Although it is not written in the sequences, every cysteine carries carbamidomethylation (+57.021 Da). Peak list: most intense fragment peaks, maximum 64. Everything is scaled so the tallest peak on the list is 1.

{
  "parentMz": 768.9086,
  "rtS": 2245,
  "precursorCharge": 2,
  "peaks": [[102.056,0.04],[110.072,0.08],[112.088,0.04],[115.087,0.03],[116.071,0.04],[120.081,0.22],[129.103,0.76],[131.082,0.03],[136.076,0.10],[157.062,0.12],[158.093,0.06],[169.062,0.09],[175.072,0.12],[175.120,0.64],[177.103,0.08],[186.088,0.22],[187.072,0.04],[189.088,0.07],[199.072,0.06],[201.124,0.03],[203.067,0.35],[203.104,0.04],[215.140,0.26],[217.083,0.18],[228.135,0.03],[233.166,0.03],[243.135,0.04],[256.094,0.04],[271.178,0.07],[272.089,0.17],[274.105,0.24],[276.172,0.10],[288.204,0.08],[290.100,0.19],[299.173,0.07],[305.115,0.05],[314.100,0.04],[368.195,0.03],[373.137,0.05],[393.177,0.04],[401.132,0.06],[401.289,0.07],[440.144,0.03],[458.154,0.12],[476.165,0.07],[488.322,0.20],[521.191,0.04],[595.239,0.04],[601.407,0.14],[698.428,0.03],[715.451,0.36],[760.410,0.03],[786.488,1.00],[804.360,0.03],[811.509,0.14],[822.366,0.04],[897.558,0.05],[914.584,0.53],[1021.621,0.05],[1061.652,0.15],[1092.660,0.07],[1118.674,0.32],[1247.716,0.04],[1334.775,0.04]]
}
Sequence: SDSEGFKANLSLLR - 0.99
Molecular formula: C66H109N19O23
Matched intensity: 74%
Cleavages seen: 12 of 13
Protein match: Splicing factor, proline- and glutamine-rich (SFPQ, P23246)
Location: 273-286
Organism: Homo sapiens
Precursor neutral mass: 1535.803 Da
Annotated peaks:
imm. E 102.056
imm. R-NH3 112.088
imm. F 120.081
y1-NH3 158.093
internal EG-H2O 169.062
a2 175.072
y1 175.120
internal AN 186.088
internal EG 187.072
internal SE-CO 189.088
internal SE-H2O 199.072
internal LS 201.124
b2 203.067
internal SE 217.083
internal NL 228.135
internal SEG-H2O 256.094
y2-NH3 271.178
b3-H2O 272.089
internal SEG 274.105
internal FK 276.172
y2 288.204
b3 290.100
internal ANL 299.173
b4-H2O 401.132
y3 401.289
b5-H2O 458.154
b5 476.165
y4 488.322
y5 601.407
y6-NH3 698.428
y6 715.451
y7 786.488
b8-H2O 804.360
b8 822.366
y8-NH3 897.558
y8 914.584
y9 1061.652
y10 1118.674
y11 1247.716

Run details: Derived from Homo sapiens. Conditions of this sample: clinical group: histologically normal; time: adult; material: B cells; extract: basic reversed-phase peptide fractionation; method: basic reversed-phase fractionation, LTQ Orbitrap Velos; fraction: 21. Tandem mass spectra were obtained by HCD.